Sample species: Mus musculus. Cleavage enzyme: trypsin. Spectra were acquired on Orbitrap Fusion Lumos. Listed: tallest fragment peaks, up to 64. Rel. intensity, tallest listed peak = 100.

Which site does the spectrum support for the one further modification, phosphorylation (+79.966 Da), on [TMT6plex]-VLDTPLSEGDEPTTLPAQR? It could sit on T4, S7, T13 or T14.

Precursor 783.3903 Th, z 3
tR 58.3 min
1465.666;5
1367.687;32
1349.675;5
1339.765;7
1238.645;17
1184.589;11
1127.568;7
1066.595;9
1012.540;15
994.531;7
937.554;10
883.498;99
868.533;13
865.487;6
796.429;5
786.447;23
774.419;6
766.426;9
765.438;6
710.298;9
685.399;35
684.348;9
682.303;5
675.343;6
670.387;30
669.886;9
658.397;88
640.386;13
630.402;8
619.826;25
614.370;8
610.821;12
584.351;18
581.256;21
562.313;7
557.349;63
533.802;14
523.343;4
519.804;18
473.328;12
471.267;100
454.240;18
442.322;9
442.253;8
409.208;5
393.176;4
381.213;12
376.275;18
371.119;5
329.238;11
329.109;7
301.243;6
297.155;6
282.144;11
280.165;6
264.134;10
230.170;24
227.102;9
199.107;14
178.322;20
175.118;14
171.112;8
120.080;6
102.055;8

site: S7 | peptide: [TMT6plex]-VLDTPLS[Phospho]EGDEPTTLPAQR. Judged by b4 at 658.397 and b6 at 868.533, the fit is to S7 and not to T4. Localization to S7 is in line with y7 at 786.447, y8 at 883.498 and y9 at 1012.540; localization to T13 is not. A modification at S7 accounts for y6 at 685.399, y7 at 786.447 and y8 at 883.498, whereas one at T14 does not.

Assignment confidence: secure
Fragment ions:
- 175.12: y1
- 471.27: y4
- 584.35: y5
- 685.40: y6
- 786.45: y7
- 883.50: y8
- 442.25: y8^2
- 1012.54: y9
- 1127.57: y10
- 1184.59: y11
- 329.24: b1
- 442.32: b2
- 557.35: b3
- 658.40: b4
- 868.53: b6
- 1465.67: b11
- 454.24: y4-17
- 865.49: y8-18
- 994.53: y9-18
- 640.39: b4-18
- 937.55: b7-98
- 1066.60: b8-98
- 1238.65: b10-98
- 1367.69: b11-98
- 301.24: a1
- 630.40: a4
- 171.11: int(TP-28)
- 199.11: int(TP)
- 227.10: int(EP)
- 297.16: int(PAQ)
- 102.06: imm(E)
- 230.17: whole tag